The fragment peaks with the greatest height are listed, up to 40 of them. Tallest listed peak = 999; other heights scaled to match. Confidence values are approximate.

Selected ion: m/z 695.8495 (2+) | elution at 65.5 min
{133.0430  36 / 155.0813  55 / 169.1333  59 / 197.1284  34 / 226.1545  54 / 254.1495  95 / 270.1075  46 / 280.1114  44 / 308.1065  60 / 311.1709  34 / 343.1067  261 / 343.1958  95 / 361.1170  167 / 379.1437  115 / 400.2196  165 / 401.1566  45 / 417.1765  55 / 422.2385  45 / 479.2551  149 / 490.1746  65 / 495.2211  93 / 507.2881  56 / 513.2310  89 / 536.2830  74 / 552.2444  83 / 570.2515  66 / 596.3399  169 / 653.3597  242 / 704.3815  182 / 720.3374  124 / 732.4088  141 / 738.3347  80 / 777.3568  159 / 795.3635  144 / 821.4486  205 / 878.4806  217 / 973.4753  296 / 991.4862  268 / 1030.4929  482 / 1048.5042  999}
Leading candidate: GETGPAGPAGPVGPVGA [0.90]
Mods: none
Formula: C60H95N17O21
Error: -3.2 ppm
Intensity explained: 74%
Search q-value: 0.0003
Protein match: Collagen alpha-1(I) chain (COL1A1, P02452)
Observed mass: 1389.684 Da
Marked peaks: b13+ at 1048.5042 | b13-H2O+ at 1030.4929 | b12-H2O+ at 973.4753 | b12+ at 991.4862 | y8+ at 653.3597 | y11+ at 878.4806 | y10+ at 821.4486 | y7+ at 596.3399 | y5+ at 400.2196 | b10-H2O+ at 777.3568 | b10+ at 795.3635 | b9-H2O+ at 720.3374 | y4+ at 343.1958 | int(GPV) at 254.1495 | b6-H2O+ at 495.2211 | b6+ at 513.2310 | b7-H2O+ at 552.2444 | b9+ at 738.3347 | b7+ at 570.2515 | int(PV-CO) at 169.1333 | int(GP) at 155.0813 | b3-H2O+ at 270.1075 | int(PAGPV) at 422.2385 | int(GPVG) at 311.1709 | int(PV) at 197.1284

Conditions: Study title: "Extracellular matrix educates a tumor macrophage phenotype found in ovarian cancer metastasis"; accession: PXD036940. Organism(s): Homo sapiens. Recorded for this sample: clinical group: ovarian cancer metastasis; extract: ECM enrichment, urea solubilization, trypsin digest. Protein cleavage by trypsin. Spectrometer: Q Exactive.